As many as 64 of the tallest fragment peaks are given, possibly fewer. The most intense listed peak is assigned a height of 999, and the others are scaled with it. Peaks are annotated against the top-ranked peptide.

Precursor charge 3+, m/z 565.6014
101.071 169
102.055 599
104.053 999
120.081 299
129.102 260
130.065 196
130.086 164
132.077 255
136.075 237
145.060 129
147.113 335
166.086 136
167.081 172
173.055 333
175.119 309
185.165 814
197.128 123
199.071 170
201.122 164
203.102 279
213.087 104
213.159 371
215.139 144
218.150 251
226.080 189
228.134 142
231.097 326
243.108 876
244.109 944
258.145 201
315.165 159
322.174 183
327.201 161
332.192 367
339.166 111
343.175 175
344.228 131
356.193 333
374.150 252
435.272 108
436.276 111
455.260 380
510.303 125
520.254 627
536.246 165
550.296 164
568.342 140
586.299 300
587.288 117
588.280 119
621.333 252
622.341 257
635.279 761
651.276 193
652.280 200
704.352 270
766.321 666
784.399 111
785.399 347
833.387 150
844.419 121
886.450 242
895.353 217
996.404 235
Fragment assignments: 147.113 = y1 +K, 218.150 = y2 +A, 332.192 = y3 +N, 520.254 = y5 +GM, 635.279 = y6 +D, 766.321 = y7 +M, 895.353 = y8 +E, 996.404 = y9 +T, 213.159 = b2 +VL, 327.201 = b3 +N, 455.260 = b4 +Q, 586.299 = b5 +M, 129.102 = y1-H2O, 130.086 = y1-NH3, 201.122 = y2-NH3, 315.165 = y3-NH3, 185.165 = a2, 356.193 = internal LNQ, 374.150 = internal NQM, 101.071 = imm(Q), 102.055 = imm(E), 104.053 = imm(M)
Putative peptide: VLNQMLTEMDGMNAK, probability 0.50; else VLNQMITEMDGMNAK, probability 0.50
I/L variants: identical fragment masses.
Neutral mass: 1693.782 Da

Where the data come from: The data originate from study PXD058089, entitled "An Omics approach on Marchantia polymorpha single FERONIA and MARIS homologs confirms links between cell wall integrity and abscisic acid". The sample was obtained from Marchantia polymorpha. Proteins were cut into peptides with trypsin. Which instrument and fragmentation? Q Exactive Plus and HCD.